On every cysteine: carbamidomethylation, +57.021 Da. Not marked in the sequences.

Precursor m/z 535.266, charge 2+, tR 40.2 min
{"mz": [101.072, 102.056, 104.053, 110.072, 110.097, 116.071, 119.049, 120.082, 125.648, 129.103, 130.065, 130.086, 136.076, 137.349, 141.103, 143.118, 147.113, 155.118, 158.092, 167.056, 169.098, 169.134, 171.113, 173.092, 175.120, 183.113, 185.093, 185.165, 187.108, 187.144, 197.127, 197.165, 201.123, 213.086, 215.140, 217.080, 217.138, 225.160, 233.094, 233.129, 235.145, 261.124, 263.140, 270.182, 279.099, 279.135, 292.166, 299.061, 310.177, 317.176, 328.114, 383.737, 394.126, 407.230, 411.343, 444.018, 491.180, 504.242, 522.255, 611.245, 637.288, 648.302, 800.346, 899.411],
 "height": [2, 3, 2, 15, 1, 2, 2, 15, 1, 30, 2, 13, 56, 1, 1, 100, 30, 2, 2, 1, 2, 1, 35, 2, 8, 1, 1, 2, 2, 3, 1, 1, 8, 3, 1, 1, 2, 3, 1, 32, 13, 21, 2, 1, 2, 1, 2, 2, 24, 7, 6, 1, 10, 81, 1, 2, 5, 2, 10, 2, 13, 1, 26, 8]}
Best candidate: GLVYDDPYK [very strong]
Chemical formula: C50H72N10O16 | Source protein: Uncharacterized protein (HMPREF9195_01999, A0AA87TE66) | Measured neutral mass: 1068.517 Da | Stretches of unproven order: G1-L2
Explained peaks: 147.113 y1+, 310.177 y2+, 407.230 y3+, 522.255 y4+, 637.288 y5+, 800.346 y6+, 899.411 y7+, 171.113 b2+, 270.182 b3+, 129.103 y1-H2O+, 130.086 y1-NH3+, 292.166 y2-H2O+, 504.242 y4-H2O+, 143.118 a2+, 185.093 internal DP-CO, 213.086 internal DP, 233.129 internal PY-CO, 235.145 internal VY-CO, 261.124 internal PY, 263.140 internal VY, 279.099 internal YD, 328.114 internal DDP, 394.126 internal YDD, 491.180 internal YDDP, 136.076 immonium Y

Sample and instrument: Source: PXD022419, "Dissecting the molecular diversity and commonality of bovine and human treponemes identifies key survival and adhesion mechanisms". Proteolytic enzyme: trypsin. The instrument was Q Exactive.